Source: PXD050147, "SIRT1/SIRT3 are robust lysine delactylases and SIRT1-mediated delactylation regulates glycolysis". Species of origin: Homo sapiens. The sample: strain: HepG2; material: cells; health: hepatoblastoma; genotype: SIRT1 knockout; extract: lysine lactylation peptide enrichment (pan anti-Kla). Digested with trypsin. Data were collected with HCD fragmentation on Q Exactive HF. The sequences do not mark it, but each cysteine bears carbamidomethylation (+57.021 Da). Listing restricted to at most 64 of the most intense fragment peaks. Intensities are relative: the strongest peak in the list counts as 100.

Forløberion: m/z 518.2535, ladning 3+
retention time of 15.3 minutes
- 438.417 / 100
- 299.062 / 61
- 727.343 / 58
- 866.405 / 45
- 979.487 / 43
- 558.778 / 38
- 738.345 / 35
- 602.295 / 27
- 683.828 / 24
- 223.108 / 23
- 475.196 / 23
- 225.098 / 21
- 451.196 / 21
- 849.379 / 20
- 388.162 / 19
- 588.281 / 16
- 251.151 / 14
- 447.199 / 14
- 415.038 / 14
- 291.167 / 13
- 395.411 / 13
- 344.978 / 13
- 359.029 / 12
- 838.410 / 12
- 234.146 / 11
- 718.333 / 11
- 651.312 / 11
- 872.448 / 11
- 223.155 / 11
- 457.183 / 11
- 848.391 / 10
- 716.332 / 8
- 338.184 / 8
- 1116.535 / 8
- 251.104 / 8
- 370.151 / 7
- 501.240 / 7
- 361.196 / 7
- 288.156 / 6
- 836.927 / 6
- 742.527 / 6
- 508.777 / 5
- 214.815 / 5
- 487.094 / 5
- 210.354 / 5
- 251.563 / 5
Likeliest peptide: VSYSHIQSK[Lactyl]CGSK
Conf.: fair
Annotation:
mz,ion
234.146,y2 +SK
291.167,y3 +G
451.196,y4 +C
651.312,y5 +K[Lactyl]
738.345,y6 +S
866.405,y7 +Q
979.487,y8 +I
1116.535,y9 +H
558.778,y9++
602.295,y10++ +S
683.828,y11++ +Y
727.343,y12++ +S
848.391,y7-H2O
849.379,y7-NH3
718.333,y12-H2O++
223.108,internal SY-CO
223.155,internal HI-CO
225.098,internal SH
251.104,internal SY
251.151,internal HI
288.156,internal SK[Lactyl]
338.184,internal SHI
370.151,internal YSH-H2O
388.162,internal YSH
475.196,internal SYSH